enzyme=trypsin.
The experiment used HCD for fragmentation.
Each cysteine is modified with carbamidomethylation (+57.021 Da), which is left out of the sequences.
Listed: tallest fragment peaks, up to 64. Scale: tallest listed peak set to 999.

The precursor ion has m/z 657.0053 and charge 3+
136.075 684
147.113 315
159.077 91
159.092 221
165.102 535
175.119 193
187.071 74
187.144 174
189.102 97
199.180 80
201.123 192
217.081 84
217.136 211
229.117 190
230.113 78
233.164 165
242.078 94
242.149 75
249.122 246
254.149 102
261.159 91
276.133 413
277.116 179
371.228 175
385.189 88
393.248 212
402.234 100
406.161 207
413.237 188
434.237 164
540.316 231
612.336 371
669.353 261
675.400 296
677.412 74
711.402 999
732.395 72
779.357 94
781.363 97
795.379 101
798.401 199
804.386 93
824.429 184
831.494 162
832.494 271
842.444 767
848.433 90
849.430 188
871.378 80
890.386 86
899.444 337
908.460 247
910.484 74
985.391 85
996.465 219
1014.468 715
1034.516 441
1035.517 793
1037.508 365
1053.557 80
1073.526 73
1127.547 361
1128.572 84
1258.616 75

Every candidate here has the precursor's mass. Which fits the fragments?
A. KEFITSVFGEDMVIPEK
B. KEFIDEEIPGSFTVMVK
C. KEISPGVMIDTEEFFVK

C, i.e. KEISPGVMIDTEEFFVK. Matching the b and y ions to the spectrum gives 1 for A, 1 for B and 13 for C.

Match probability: 99%
Ion assignments: 147.113 (y(1)), 254.149 (internal-PGV), 371.228 (b(3)), 385.189 (internal-PGVM), 393.248 (y(3)), 406.161 (internal-EEF), 540.316 (y(4)), 612.336 (b(6)), 669.353 (y(5)), 711.402 (b(7)), 781.363 (y(6)-NH3), 798.401 (y(6)), 824.429 (b(8)-H2O), 842.444 (b(8)), 899.444 (y(7)), 996.465 (y(8)-H2O), 1014.468 (y(8)), 1127.547 (y(9)), 1258.616 (y(10))